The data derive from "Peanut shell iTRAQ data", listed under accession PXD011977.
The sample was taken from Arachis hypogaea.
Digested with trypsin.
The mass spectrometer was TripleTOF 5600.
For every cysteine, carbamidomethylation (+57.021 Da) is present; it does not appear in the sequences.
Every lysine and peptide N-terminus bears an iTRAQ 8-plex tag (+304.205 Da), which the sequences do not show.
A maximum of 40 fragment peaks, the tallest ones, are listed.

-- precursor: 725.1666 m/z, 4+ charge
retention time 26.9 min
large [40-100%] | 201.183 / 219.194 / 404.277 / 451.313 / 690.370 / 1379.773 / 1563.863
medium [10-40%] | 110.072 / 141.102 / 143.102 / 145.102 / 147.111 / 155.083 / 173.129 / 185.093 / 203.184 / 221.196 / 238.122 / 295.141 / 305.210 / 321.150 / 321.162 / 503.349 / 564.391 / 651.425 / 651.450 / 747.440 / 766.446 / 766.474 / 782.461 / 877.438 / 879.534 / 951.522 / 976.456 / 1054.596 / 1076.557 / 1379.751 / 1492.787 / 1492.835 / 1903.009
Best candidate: VVHEREPLDIAPGTTVIDSLK [confident]
PTMs: only the fixed ones; Formula: C115[13C]14H217N33[15N]2O39; Calculated mass: 2896.6483 Da; Precursor mass error: -3.8 ppm; Intensity explained: 49%; Bond coverage: 11 of 20; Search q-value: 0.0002; Precursor neutral mass: 2896.637 Da; Residues whose order the peaks leave open: H3-E6, P7-D9, P12-V16
Assigned peaks:
| m/z | ion |
|---|---|
| 110.072 | immonium H |
| 305.210 | intact tag |
| 404.277 | b1 |
| 451.313 | y1 |
| 503.349 | b2 |
| 564.391 | y2 |
| 651.425 | y3 |
| 690.370 | b9++ |
| 766.474 | y4 |
| 879.534 | y5 |
| 951.522 | b15-H2O++ |
| 1054.596 | b6 |
| 1379.751 | b9 |
| 1492.835 | b10 |
| 1563.863 | b11 |
| 1903.009 | b15-NH3 |